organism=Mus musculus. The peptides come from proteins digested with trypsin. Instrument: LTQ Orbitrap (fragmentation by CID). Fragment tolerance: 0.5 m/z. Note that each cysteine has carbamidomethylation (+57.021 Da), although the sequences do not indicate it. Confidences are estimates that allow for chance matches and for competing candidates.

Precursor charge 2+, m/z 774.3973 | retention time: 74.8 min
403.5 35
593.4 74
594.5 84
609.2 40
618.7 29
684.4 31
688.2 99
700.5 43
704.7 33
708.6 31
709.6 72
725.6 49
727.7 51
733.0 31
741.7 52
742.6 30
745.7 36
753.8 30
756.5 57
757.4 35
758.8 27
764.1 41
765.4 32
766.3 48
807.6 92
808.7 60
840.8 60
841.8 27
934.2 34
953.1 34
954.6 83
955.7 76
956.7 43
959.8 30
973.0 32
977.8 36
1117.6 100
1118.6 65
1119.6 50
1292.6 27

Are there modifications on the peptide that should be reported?
Yes, namely oxidation on M11.

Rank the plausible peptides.
FGLIYFVDGTM[Oxidation]IR, confident, 99%

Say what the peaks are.
593.4 → y5
594.5 → b5
708.6 → y6
765.4 → precursor-H2O 2+
807.6 → y7
808.7 → y7 iso1
954.6 → y8
1117.6 → y9
1118.6 → y9 iso1